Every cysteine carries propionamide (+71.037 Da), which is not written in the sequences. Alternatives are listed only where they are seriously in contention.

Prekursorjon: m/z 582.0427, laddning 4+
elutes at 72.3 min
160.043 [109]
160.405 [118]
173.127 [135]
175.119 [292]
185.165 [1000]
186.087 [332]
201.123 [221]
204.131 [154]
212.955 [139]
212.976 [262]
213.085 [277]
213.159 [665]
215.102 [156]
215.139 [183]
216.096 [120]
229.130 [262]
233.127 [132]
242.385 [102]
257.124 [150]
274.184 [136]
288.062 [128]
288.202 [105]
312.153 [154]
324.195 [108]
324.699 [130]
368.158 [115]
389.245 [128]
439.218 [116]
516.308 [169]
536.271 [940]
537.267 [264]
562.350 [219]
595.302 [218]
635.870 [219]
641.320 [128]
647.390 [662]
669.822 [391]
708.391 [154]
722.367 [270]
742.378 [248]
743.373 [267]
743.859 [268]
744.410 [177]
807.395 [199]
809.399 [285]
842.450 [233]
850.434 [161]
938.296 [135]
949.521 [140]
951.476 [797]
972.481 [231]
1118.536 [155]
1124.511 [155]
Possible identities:
* LVVDLTNTDPDVAYSSVPYEK, 90%
Modifications: none | Precursor error: -0.3 ppm | Bond coverage: 5 of 20 | Neutral mass: 2324.142 Da
Assigned peaks: a(2) at 185.165; b(2) at 213.159; int PDV at 312.153; y(3) at 439.218; y(4) at 536.271; y(6) at 722.367; y(7) at 809.399

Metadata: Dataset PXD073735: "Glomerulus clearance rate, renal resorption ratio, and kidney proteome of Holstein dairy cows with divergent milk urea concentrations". Sampled organism(s): Bos taurus. Experimental condition: strain: German Holstein; material: kidney cortex and medulla; medium: total mixed ration, 15% crude protein. Peptides were generated by digestion with trypsin. Run on Q Exactive HF.